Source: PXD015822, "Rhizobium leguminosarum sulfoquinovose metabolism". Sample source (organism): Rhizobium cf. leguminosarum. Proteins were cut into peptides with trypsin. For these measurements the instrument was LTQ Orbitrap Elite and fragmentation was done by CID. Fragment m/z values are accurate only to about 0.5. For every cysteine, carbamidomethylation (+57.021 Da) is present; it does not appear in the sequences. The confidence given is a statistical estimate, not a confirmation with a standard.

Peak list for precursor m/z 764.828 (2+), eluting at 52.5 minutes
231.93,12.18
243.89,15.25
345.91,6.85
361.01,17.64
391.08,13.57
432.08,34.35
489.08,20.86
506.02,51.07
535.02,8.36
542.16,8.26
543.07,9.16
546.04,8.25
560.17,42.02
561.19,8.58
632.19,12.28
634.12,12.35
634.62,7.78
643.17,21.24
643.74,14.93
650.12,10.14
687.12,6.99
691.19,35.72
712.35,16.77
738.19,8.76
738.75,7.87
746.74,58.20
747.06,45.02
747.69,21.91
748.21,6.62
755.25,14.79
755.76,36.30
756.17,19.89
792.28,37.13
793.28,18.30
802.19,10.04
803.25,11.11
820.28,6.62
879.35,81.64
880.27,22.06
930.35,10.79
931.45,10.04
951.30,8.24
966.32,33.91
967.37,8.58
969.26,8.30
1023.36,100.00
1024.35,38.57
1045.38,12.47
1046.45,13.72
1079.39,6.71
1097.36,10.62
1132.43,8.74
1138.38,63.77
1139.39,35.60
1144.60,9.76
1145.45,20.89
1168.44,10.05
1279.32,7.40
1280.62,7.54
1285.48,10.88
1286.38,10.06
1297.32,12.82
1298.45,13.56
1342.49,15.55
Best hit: WGFDGSSTMQAEGR
Match confidence: almost certain, 99%
Explained intensity: 69%
Backbone bonds with an ion: 12 of 13
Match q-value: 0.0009
Neutral mass: 1527.641 Da
Peptide ends: one end was not made by the enzyme
Identified fragments:
231.93  y2+
243.89  b2+
361.01  y3+
391.08  b3+
432.08  y4+
489.08  b4-NH3+
506.02  b4+
542.16  y5-H2O+
543.07  y5-NH3+
560.17  y5+
561.19  y5+ M+1
632.19  b6-H2O+
643.17  y12++
650.12  b6+
691.19  y6+
755.76  precursor-H2O++
792.28  y7+
793.28  y7+ M+1
820.28  b8-H2O+
879.35  y8+
880.27  y8+ M+1
951.30  b9-H2O+
966.32  y9+
967.37  y9+ M+1
969.26  b9+
1023.36  y10+
1024.35  y10+ M+1
1079.39  b10-H2O+
1097.36  b10+
1138.38  y11+
1139.39  y11+ M+1
1168.44  b11+
1279.32  b12-H2O+
1285.48  y12+
1286.38  y12+ M+1
1297.32  b12+
1342.49  y13+